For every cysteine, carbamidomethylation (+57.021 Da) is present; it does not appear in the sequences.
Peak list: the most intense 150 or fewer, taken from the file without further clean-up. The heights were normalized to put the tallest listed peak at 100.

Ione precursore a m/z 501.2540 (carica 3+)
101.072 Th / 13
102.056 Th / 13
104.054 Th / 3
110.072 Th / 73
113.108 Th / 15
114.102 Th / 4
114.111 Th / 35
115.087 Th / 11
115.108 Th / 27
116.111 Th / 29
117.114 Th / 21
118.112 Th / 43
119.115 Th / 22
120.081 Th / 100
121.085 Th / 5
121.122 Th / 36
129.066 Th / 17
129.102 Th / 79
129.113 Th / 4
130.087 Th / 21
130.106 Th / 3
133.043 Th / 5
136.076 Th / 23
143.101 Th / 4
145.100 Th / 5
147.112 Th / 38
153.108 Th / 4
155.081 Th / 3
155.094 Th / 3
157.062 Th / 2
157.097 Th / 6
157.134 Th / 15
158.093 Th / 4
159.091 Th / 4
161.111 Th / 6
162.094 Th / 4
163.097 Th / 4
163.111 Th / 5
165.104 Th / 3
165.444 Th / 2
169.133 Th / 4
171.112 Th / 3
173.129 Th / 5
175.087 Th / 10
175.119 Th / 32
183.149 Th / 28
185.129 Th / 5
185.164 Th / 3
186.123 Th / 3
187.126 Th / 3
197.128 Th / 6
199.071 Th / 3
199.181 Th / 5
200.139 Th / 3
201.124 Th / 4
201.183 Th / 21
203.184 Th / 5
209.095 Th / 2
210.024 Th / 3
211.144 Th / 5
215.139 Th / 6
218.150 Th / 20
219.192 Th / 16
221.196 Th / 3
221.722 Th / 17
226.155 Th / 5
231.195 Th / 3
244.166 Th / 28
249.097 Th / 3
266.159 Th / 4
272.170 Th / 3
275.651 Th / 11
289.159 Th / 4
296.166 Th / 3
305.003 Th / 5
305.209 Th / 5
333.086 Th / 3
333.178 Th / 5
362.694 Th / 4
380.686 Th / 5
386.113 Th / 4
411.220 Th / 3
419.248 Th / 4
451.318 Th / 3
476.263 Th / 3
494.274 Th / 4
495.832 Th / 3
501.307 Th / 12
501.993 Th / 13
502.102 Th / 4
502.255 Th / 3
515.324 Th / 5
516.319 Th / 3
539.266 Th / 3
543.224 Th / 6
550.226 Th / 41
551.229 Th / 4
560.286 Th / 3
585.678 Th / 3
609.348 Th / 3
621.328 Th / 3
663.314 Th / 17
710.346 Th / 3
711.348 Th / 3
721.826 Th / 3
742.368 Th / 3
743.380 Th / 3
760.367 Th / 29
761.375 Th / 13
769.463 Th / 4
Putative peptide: HKLDFTPIGCDAK
Confidence in the match: 99%
Also possible: none
Chemical formula: C66H104N18O20S
Source protein: Aryl hydrocarbon receptor (AHR, P35869)
Protein positions: 291-303
Observed mass: 1500.740 Da
Order not fixed by the main ion series: H1-K2, L3-D4, F5-T6, G9-C10
Interpreted peaks: 110.072 immonium H; 120.081 immonium F; 121.085 immonium F iso1; 129.102 y1-H2O+; 130.087 y1-NH3+; 130.106 y1-H2O+ iso1; 133.043 immonium C(cam); 147.112 y1+; 200.139 y2-H2O+; 201.124 y2-NH3+; 218.150 y2+; 266.159 b2+; 333.086 int GCD; 333.178 y3+; 362.694 b6-H2O++; 380.686 y7++; 411.220 b7-H2O++; 476.263 b4-H2O+; 494.274 b4+; 543.224 int PIGCD; 550.226 y5+; 551.229 y5+ iso1; 663.314 y6+; 742.368 y7-H2O+; 760.367 y7+; 761.375 y7+ iso1

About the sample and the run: Species sampled: Homo sapiens. Conditions of this sample: material: colon tissue; method: LC-MS/MS, Q Exactive HF. Enzyme used for proteolysis: trypsin. Fragmentation technique: HCD.